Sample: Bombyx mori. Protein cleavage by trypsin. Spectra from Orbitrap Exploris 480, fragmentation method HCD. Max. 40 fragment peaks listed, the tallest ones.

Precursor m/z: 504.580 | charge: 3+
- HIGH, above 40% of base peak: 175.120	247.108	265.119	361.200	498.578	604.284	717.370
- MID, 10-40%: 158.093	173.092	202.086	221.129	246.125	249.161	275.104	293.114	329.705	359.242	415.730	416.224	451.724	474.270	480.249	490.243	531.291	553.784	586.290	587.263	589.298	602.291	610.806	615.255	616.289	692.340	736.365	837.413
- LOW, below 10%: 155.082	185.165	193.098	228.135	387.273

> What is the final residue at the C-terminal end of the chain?
R = arginine.

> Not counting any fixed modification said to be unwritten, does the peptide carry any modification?
Negative.

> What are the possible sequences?
QYNFEGDRDLVR - almost certain

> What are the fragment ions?
y1-NH3	158.09
y1	175.12
b2-NH3	275.10
y5(2+)	329.71
y3	387.27
y7(2+)	415.73
y8(2+)	480.25
prec-H2O(3+)	498.58
y9(2+)	553.78
y10-NH3(2+)	602.29
y10(2+)	610.81
y11(2+)	692.34

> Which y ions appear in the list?
y1, y3, y5, y7, y8, y9, y10 and y11.

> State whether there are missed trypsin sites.
Missed cleavage count: 1; located after R8.

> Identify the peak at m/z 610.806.
m/z 610.806 is due to y10(2+), that is, the last 10 residues (NFEGDRDLVR), charge 2+.

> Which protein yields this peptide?
Beta-galactosidase (100302607, A0A8R2R023), residues 111 to 122 (other genes whose proteins hold it: 1).